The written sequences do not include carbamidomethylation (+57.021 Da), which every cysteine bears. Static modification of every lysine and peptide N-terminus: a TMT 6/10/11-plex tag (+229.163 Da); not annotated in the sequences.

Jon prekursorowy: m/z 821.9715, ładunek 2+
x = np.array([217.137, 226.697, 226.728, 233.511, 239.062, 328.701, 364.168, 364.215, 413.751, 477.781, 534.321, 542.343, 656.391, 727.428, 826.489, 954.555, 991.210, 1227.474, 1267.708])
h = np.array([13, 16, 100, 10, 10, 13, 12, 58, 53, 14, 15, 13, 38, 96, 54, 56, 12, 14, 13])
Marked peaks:
- 542.343: b4
- 656.391: b5
- 727.428: b6
- 826.489: b7
- 954.555: b8
- 1267.708: b11
Best candidate: GAALNAVQIAEMLL
Match confidence: 90%
Lower-ranked matches: nothing close
PTMs: only the fixed ones
Calculated monoisotopic mass: 1641.9327 Da
Backbone bonds with an ion: 6 of 13
Measured neutral mass: 1641.928 Da
Order not shown by the fragments: G1-L4, I9-E11, M12-L14

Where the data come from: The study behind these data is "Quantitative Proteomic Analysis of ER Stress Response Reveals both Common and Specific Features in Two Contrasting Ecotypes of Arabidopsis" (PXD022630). The sample was taken from Arabidopsis thaliana. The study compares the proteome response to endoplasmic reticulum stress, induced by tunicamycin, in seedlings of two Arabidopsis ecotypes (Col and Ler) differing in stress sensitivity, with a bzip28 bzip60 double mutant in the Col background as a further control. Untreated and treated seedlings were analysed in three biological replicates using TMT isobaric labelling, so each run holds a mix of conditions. Sample details: material: whole seedlings. The proteins had been digested by trypsin. Instrument: Q Exactive, HCD.